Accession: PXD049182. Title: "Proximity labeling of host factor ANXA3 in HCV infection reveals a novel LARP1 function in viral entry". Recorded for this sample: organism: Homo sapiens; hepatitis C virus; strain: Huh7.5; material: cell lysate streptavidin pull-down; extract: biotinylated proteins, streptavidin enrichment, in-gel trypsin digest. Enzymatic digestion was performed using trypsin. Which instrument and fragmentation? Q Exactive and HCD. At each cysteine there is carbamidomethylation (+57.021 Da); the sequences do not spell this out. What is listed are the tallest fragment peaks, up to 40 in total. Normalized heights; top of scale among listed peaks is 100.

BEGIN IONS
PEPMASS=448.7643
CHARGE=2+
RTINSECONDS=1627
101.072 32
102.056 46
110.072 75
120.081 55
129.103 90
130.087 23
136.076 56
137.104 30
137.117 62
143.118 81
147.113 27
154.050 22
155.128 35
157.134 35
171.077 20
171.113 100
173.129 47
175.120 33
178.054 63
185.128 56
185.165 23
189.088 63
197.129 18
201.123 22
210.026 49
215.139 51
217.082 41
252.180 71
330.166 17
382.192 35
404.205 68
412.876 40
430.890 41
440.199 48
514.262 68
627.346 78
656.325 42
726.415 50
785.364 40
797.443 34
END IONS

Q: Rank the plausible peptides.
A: VAVLSQNR[Label:13C(6)15N(4)] (prob. 0.99)

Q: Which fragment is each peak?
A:
101.072 → Imm-Q
143.118 → a2
171.113 → b2
185.128 → y1
514.262 → y4
627.346 → y5
726.415 → y6

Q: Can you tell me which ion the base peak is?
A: You are looking at b2 at m/z 171.113, which corresponds to the first 2 residues (VA), charge 1+.

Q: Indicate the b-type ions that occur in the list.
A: b2.

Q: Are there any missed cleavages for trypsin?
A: Missed sites: 0.